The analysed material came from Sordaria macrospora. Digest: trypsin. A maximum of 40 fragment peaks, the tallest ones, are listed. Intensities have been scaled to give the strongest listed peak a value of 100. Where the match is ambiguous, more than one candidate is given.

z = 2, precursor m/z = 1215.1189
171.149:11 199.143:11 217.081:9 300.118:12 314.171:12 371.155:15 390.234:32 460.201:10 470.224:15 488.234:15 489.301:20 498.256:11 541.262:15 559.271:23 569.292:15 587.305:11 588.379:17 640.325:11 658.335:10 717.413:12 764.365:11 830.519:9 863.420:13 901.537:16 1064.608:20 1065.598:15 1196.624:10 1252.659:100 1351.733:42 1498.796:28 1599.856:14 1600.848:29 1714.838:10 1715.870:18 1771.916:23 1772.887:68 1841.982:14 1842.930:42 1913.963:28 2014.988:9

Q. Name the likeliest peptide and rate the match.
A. VVDTTAAGDTFVGMYALEVVTAAK
Probability: 0.99

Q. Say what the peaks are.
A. {"y4": 390.234, "y5 +V": 489.301, "y6 +V": 588.379, "y7 +E": 717.413, "y9 +AL": 901.537, "y10 +Y": 1064.608, "y12 +GM": 1252.659, "y13 +V": 1351.733, "y14 +F": 1498.796, "y15 +T": 1599.856, "y17 +GD": 1771.916, "y18 +A": 1842.930, "y19 +A": 1913.963, "y20 +T": 2014.988, "b2 +VV": 199.143, "b3 +D": 314.171, "b6 +TTA": 587.305, "b7 +A": 658.335, "b5-18": 498.256, "b6-18": 569.292, "b7-18": 640.325, "a2": 171.149, "internal-DT": 217.081}